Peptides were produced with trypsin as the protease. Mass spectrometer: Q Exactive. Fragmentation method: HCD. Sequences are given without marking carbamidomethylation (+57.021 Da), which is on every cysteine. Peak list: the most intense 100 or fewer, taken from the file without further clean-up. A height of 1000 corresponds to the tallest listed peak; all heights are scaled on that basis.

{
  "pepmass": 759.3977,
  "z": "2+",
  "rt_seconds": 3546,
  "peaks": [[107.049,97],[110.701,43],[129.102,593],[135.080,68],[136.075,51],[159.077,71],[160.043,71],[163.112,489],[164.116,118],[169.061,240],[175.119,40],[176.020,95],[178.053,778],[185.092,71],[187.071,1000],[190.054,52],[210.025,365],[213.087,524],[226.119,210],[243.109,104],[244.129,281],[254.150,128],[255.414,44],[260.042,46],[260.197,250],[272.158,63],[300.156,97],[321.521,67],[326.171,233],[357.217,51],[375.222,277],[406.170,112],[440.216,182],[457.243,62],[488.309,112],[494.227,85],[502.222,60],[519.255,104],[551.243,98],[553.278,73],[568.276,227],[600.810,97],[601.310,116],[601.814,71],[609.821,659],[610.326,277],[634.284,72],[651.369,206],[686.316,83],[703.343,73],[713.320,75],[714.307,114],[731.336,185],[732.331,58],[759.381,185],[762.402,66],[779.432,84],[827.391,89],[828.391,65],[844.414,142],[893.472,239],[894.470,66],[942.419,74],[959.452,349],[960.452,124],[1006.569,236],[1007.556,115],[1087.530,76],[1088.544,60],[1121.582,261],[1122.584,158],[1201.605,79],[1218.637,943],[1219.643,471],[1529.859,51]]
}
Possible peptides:
* EGLPDLNQYLDKL: 0.99
Intensity explained: 58%
Neutral mass: 1516.781 Da
Order not shown by the fragments: E1-G2, D5-L6, K12-L13
Explained peaks:
136.075	Imm-Y
159.077	a2
169.061	b2-18
185.092	internal-PD-28
187.071	b2
213.087	internal-PD
243.109	internal-NQ
244.129	internal-DK
260.197	y2
272.158	a3
300.156	b3
326.171	internal-LPD
357.217	y3-18
375.222	y3
406.170	internal-NQY
440.216	internal-PDLN
488.309	y4
494.227	b5-18
519.255	internal-LNQY
568.276	internal-PDLNQ
601.310	y10-17^2
601.814	y10-17^2 13C
609.821	y10^2
610.326	y10^2 13C
651.369	y5
731.336	internal-PDLNQY
762.402	y6-17
779.432	y6
893.472	y7
894.470	y7 13C
1121.582	y9
1122.584	y9 13C
1201.605	y10-17
1218.637	y10
1219.643	y10 13C